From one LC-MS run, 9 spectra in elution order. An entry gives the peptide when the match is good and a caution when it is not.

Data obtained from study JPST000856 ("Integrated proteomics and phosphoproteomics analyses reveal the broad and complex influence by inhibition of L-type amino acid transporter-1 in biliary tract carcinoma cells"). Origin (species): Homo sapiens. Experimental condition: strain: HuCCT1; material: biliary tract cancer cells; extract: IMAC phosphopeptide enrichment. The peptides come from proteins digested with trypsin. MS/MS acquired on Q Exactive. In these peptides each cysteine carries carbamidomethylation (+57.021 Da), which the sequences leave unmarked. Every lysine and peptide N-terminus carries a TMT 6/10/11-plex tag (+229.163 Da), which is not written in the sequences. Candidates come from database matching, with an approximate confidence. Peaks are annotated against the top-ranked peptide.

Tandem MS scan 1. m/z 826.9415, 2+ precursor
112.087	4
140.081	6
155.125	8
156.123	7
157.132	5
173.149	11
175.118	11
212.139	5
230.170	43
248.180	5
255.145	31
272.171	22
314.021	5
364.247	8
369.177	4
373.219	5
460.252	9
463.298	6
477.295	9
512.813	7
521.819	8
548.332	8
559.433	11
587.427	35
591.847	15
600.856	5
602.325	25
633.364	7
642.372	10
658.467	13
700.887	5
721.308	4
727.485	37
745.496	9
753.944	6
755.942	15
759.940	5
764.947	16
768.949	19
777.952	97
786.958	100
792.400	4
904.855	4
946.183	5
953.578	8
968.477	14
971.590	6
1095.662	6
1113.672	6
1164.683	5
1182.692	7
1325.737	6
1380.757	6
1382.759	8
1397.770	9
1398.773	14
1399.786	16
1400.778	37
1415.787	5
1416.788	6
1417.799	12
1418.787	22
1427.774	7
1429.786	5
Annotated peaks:
777.95,precursor-H3PO4++
230.17,tag ion
727.49,b3-H3PO4+
587.43,b1+
255.15,y2-NH3+
602.33,y6+
272.17,y2+
591.85,b8-H3PO4++
968.48,y10-H3PO4+
658.47,b2+
559.43,a1+
175.12,y1+
642.37,b9-H3PO4++
477.30,b5-H3PO4++
460.25,y4+
953.58,b5-H3PO4+
548.33,b7-H3PO4++
512.81,b6-H3PO4++
1182.69,b8-H3PO4+
1095.66,b7-H3PO4+
373.22,y3+
112.09,immonium R-NH3
369.18,int PEAA
Leading candidate: KAS[Phospho]PEAASTPR [0.99]
Chemical formula: C62[13C]8H120N17[15N]2O24P
Theoretical neutral mass: 1651.8700 Da
Explained intensity: 49%
Protein match: Protein PML (PML, P29590)
Order not shown by the fragments: S3-E5

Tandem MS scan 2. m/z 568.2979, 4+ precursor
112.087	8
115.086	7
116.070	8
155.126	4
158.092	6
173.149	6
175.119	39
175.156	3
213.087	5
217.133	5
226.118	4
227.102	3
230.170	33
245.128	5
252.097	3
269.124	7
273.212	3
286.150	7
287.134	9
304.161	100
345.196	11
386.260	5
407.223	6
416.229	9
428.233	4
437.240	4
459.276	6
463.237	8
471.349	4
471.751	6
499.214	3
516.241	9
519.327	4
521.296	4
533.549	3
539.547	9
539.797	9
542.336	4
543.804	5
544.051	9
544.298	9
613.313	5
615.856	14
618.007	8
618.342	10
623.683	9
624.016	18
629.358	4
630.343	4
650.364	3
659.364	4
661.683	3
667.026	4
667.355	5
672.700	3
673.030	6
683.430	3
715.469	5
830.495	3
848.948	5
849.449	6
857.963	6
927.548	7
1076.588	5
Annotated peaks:
304.16,y2+
175.12,y1+
230.17,tag ion
615.86,y8++
345.20,b1+
516.24,y4+
544.05,precursor-H3PO4++++ 13C
287.13,y2-NH3+
544.30,precursor-H3PO4++++ 13C2
112.09,immonium R-NH3
286.15,y2-H2O+
927.55,int PFLKPD
471.75,b6-H3PO4++
158.09,y1-NH3+
543.80,precursor-H3PO4++++
217.13,int PF-CO
213.09,int PD
613.31,b3-NH3+
715.47,int PFLK
245.13,int PF
437.24,b5++
630.34,b3+
428.23,b5-H2O++
471.35,int LK
499.21,y4-NH3+
683.43,int LKPD
Leading candidate: DRESRS[Phospho]PFLKPDER [0.95]
Chemical formula: C89[13C]8H159N26[15N]2O32P
Theoretical neutral mass: 2269.1622 Da
Explained intensity: 60%
Protein match: Splicing factor, arginine/serine-rich 19 (SCAF1, Q9H7N4)
Order not shown by the fragments: R2-E3, S4-R5, P7-K10, P11-D12

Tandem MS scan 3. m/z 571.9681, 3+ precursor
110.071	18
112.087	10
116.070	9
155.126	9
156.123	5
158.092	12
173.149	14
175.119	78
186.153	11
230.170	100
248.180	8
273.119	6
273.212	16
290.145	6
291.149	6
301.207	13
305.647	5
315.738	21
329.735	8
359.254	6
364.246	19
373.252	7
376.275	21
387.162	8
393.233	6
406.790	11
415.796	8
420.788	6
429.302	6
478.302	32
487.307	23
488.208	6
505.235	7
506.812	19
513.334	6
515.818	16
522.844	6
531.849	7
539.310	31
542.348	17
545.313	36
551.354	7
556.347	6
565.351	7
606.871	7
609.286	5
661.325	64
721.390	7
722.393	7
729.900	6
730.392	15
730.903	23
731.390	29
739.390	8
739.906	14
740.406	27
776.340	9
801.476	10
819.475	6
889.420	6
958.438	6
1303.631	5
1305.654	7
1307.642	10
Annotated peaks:
230.17,tag ion
175.12,y1+
661.33,y6+
478.30,b5-H3PO4++
539.31,precursor-H3PO4+++
506.81,b6-H3PO4++
364.25,b3-H3PO4++
273.21,a1+
301.21,b1+
158.09,y1-NH3+
112.09,immonium R-NH3
329.74,b2++
387.16,y3-NH3+
606.87,b8-H3PO4++
505.24,y4+
556.35,b7-H3PO4++
273.12,y2-NH3+
420.79,b4-H3PO4++
290.15,y2+
488.21,y4-NH3+
Leading candidate: AKS[Phospho]LDGVTNDR [0.99]
Chemical formula: C63[13C]8H123N18[15N]2O26P
Theoretical neutral mass: 1712.8864 Da
Explained intensity: 48%
Protein match: 7-dehydrocholesterol reductase (DHCR7, Q9UBM7)
Order not shown by the fragments: S3-D5, G6-V7, T8-N9

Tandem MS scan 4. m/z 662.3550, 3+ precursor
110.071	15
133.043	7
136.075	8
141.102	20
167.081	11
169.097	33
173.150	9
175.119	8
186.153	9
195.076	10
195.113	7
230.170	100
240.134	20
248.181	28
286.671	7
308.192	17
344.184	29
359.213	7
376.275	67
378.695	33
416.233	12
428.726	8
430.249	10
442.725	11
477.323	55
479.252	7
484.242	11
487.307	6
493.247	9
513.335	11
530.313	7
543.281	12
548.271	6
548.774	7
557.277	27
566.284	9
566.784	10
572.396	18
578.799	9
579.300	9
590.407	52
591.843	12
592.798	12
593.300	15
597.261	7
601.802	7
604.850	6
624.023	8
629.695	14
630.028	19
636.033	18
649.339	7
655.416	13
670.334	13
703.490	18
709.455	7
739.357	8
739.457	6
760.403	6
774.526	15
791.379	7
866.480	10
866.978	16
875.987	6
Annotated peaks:
230.17,tag ion
376.28,y1+
477.32,y2+
590.41,y3+
378.70,b5-H3PO4++
344.18,b4++
557.28,b8-H3PO4++
630.03,precursor-H3PO4+++ 13C
572.40,y3-H2O+
703.49,y4+
593.30,b9-H3PO4++ 13C
774.53,y5+
629.70,precursor-H3PO4+++
670.33,b4-NH3+
416.23,b2+
592.80,b9-H3PO4++
442.73,b6-H3PO4++
493.25,b7-H3PO4++
286.67,b3++
649.34,b10-H3PO4++
597.26,b8-H2O++
Leading candidate: GERDS[Phospho]QTQAILTK [0.98]
Chemical formula: C75[13C]8H144N21[15N]2O30P
Theoretical neutral mass: 1984.0396 Da
Explained intensity: 54%
Protein match: COP9 signalosome complex subunit 1 (GPS1, Q13098)
Order not shown by the fragments: G1-E2, S5-Q8

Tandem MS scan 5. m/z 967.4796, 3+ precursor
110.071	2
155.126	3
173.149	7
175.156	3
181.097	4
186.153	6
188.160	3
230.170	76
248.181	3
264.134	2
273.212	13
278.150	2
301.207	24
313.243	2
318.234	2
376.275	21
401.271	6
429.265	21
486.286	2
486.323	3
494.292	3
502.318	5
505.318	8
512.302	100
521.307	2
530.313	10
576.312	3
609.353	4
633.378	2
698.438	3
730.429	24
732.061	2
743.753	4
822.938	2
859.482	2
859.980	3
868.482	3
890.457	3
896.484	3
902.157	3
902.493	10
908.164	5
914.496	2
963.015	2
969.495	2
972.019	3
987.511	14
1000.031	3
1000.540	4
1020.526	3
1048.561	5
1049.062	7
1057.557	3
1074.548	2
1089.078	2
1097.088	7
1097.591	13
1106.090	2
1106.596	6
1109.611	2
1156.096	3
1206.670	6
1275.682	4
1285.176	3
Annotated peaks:
512.30,b3-H3PO4+
230.17,tag ion
301.21,b1+
730.43,y4+
376.28,y1+
429.27,b2+
987.51,y6+
273.21,a1+
1097.59,y17-H3PO4++ 13C
505.32,y2+
1049.06,y16-H3PO4++ 13C
1097.09,y17-H3PO4++
401.27,a2+
502.32,int GSK
1048.56,y16-H3PO4++
1000.54,y15-H3PO4++ 13C
609.35,b4-H3PO4+
890.46,y5+
1000.03,y15-H3PO4++
1074.55,y7+
822.94,y11-H3PO4++
969.50,y6-H2O+
633.38,y3+
Leading candidate: AQT[Phospho]PPGPSLS[Phospho]GSKSPCPQEK [0.45] / AQT[Phospho]PPGPSLSGS[Phospho]KSPCPQEK [0.30] / AQT[Phospho]PPGPSLSGSKS[Phospho]PCPQEK [0.15] / AQT[Phospho]PPGPS[Phospho]LSGSKSPCPQEK [0.05]
Protein match: Serine/arginine repetitive matrix protein 2 (SRRM2, Q9UQ35)

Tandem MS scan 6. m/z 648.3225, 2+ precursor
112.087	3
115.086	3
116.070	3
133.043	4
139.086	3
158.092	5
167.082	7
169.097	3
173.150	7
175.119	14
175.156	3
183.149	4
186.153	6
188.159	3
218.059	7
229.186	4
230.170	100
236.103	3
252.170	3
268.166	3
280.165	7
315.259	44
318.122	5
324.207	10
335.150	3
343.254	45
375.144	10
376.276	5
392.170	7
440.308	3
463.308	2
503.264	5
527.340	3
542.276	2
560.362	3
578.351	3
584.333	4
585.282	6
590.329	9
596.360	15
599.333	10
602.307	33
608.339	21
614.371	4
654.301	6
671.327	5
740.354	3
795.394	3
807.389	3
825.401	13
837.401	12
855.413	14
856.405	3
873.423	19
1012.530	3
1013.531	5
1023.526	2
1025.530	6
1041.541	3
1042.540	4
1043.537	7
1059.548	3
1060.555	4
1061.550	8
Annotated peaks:
230.17,tag ion
343.25,b1+
315.26,a1+
602.31,y5+
596.36,b4-H3PO4+
175.12,y1+
855.41,y8-H3PO4+
599.33,precursor-H3PO4++
375.14,y3-NH3+
392.17,y3+
585.28,y5-NH3+
671.33,y6-H3PO4+
158.09,y1-NH3+
318.12,y2-NH3+
133.04,immonium C(cam)
112.09,immonium R-NH3
527.34,b3+
440.31,b2+
335.15,y2+
268.17,int PLG
Leading candidate: LPSS[Phospho]PLGCR [0.99]
Chemical formula: C49[13C]4H92N14[15N]O18PS
Theoretical neutral mass: 1294.6308 Da
Explained intensity: 58%
Protein match: Holliday junction recognition protein (HJURP, Q8NCD3)
Order not shown by the fragments: P5-L6

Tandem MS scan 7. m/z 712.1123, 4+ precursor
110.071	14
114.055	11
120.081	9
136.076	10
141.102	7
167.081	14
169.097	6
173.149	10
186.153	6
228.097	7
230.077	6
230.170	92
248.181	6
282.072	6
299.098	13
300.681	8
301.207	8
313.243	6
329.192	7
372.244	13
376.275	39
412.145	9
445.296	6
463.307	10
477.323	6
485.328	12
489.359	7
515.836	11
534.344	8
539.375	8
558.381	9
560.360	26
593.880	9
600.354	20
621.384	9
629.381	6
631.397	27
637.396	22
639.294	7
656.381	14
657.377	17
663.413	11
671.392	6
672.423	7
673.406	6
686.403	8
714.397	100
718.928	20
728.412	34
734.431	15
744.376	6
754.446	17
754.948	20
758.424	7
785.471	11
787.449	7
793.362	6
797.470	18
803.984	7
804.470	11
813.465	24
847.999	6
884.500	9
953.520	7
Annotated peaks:
714.40,b6+
230.17,tag ion
376.28,y1+
631.40,y4+
813.47,b7+
600.35,b4+
797.47,y6-H3PO4+
657.38,b5+
734.43,y10-H3PO4++
372.24,b2+
485.33,b3+
785.47,a7+
621.38,y8-H3PO4++
884.50,b8+
686.40,a6+
534.34,y3+
301.21,b1+
953.52,b9-H2O+
477.32,y2+
671.39,int PESK
629.38,a5+
230.08,int DGG
Leading candidate: AALDGGVASAAS[Phospho]PESKPS[Phospho]PGTK [0.80] / AALDGGVAS[Phospho]AASPESKPS[Phospho]PGTK [0.15]
Protein match: Beta/gamma crystallin domain-containing protein 1 (CRYBG1, Q9Y4K1)

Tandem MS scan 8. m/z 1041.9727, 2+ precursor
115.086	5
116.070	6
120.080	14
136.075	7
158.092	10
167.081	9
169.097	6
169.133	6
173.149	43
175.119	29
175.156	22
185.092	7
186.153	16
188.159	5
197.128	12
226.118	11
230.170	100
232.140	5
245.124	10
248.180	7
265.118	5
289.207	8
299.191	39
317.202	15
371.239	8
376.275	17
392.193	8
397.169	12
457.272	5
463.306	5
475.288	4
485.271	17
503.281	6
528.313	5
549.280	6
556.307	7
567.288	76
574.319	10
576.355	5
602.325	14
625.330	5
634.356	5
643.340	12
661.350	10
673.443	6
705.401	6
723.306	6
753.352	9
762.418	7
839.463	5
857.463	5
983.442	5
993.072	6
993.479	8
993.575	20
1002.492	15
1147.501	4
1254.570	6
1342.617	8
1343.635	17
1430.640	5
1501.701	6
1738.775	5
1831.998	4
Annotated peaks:
230.17,tag ion
567.29,y5+
175.12,y1+
485.27,b2-H2O+
317.20,b1+
120.08,immonium F
643.34,b4-H3PO4+
245.12,y2-NH3+
158.09,y1-NH3+
574.32,b3+
753.35,y7+
1342.62,y12+
289.21,a1+
392.19,y3-NH3+
556.31,b3-H2O+
136.08,immonium Y
503.28,b2+
549.28,y5-H2O+
723.31,b4-H2O+
839.46,b6-H3PO4+
983.44,y9+
475.29,a2+
Leading candidate: SWAS[Phospho]PVYTEADGTFSR [0.75] / S[Phospho]WASPVYTEADGTFSR [0.15] / SWASPVY[Phospho]TEADGTFSR [0.05]
Protein match: Isoform 3 of LIM domain only protein 7 (LMO7, Q8WWI1-3)

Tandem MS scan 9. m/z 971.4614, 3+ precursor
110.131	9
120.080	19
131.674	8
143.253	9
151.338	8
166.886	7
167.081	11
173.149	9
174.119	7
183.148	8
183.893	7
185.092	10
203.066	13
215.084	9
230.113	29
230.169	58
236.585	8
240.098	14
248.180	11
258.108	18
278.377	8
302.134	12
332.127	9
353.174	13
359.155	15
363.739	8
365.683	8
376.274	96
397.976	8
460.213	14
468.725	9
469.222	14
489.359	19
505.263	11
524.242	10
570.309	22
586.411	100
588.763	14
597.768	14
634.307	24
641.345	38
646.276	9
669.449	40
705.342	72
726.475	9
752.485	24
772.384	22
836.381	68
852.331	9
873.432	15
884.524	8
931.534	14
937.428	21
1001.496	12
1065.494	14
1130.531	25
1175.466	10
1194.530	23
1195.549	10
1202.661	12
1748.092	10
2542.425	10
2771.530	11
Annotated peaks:
586.41,y3+
376.27,y1+
705.34,b4+
836.38,b5+
230.17,tag ion
669.45,y4-H3PO4+
641.35,b4-CH4SO+
230.11,int TQ
1130.53,b8-CH4SO+
634.31,b3+
1194.53,b8+
772.38,b5-CH4SO+
570.31,b3-CH4SO+
937.43,b6+
489.36,y2+
120.08,immonium F
258.11,int QE
359.16,int TQE
873.43,b6-CH4SO+
240.10,int QE-H2O
1065.49,b7+
203.07,int SD
302.13,int VSD
1001.50,b7-CH4SO+
505.26,b2+
1195.55,y19-H2O++
332.13,int EAM
Leading candidate: M[Oxidation]QEAMTQEVSDVFSDTTT[Phospho]PIK [0.95]
Chemical formula: C115[13C]8H201N26[15N]2O46PS2
Theoretical neutral mass: 2911.3638 Da
Explained intensity: 69%
Protein match: Vinculin (VCL, P18206)
Order not shown by the fragments: M1-Q2, V9-T18